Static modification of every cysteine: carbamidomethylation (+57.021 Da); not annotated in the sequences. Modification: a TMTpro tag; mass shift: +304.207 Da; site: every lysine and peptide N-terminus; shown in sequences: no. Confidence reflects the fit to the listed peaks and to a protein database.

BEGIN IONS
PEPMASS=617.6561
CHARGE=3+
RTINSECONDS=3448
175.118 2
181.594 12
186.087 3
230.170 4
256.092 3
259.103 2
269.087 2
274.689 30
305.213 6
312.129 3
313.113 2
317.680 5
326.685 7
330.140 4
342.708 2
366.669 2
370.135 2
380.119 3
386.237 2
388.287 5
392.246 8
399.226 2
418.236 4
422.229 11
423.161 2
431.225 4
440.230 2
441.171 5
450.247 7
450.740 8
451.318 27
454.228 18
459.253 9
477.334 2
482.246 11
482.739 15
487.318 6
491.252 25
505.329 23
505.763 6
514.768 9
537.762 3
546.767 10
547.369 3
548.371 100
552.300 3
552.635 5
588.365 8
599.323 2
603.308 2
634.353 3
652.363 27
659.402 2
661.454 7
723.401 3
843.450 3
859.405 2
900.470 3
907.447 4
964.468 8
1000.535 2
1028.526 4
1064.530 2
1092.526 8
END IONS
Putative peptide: SLM[Oxidation]AS[Phospho]DGQLPK (secure)
Mods: oxidation on M3 and phosphorylation on S5
Elemental formula: C64[13C]14H134N15[15N]4O27PS
Calculated mass: 1849.9506 Da
Precursor mass error: -2.2 ppm
Matched intensity: 53%
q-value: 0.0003
Protein: Sarcospan (Sspn, Q62147)
Measured neutral mass: 1849.946 Da
Marked peaks: [(548.37, "y2"), (274.69, "y2(2+)"), (652.36, "b3"), (451.32, "y1"), (505.33, "b2"), (588.37, "b3-CH4SO"), (392.25, "b1"), (964.47, "b7-H3PO4"), (1092.53, "b8-H3PO4"), (661.45, "y3"), (487.32, "b2-H2O"), (305.21, "whole tag"), (907.45, "b6-H3PO4"), (723.40, "b4"), (186.09, "int(GQ)"), (634.35, "b3-H2O"), (477.33, "a2"), (659.40, "b4-CH4SO")]

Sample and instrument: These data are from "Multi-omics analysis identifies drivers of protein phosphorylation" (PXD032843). The sample material stems from Mus musculus. The sample: strain: Collaborative Cross strains (mixed in multiplex); material: heart; treatment: fasted 6 hours; extract: Fe-NTA phosphopeptide enrichment; multiplexed samples: male and female mice of 58 Collaborative Cross strains plus pooled reference. Proteins were subjected to digestion with trypsin. Frag. method: HCD.